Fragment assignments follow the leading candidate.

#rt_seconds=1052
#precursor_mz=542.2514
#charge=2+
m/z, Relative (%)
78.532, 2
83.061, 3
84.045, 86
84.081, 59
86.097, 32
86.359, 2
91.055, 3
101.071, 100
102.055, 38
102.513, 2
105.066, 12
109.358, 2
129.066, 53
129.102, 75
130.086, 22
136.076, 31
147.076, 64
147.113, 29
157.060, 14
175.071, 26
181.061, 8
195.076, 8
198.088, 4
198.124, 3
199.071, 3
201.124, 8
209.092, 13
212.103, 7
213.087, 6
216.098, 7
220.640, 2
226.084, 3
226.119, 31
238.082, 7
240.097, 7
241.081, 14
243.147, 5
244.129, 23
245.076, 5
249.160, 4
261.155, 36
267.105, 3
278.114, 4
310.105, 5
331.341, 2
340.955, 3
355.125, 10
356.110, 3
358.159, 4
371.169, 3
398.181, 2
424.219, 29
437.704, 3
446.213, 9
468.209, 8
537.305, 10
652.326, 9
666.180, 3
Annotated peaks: 147.113 = y1, 261.155 = y2, 424.219 = y3, 537.305 = y4, 652.326 = y5, 175.071 = b2, 129.102 = y1-H2O, 130.086 = y1-NH3, 243.147 = y2-H2O, 244.129 = y2-NH3, 446.213 = y7-H2O^2, 157.060 = b2-H2O, 147.076 = a2, 358.159 = int EDL, 84.045 = imm E-H2O, 84.081 = imm K-NH3, 86.097 = imm L/I, 101.071 = imm Q, 102.055 = imm E, 136.076 = imm Y
Call: SSQEDLYNK (0.99)
Chemical formula: C45H70N12O19
Monoisotopic mass: 1082.4880 Da
Precursor mass error: +0.2 ppm
Explained intensity: 72%
Protein: Bacterial extracellular solute-binding s, 3 family protein (BG04_2836, A0A0B6AMQ6)
Species: Priestia megaterium
Precursor neutral mass: 1082.488 Da

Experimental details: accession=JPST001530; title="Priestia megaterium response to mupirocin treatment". organism=Priestia megaterium NBRC 15308 = ATCC 14581. Sample conditions: strain: NBRC 15308 (ATCC 14581). Digestion was done with trypsin. The instrument was Q Exactive.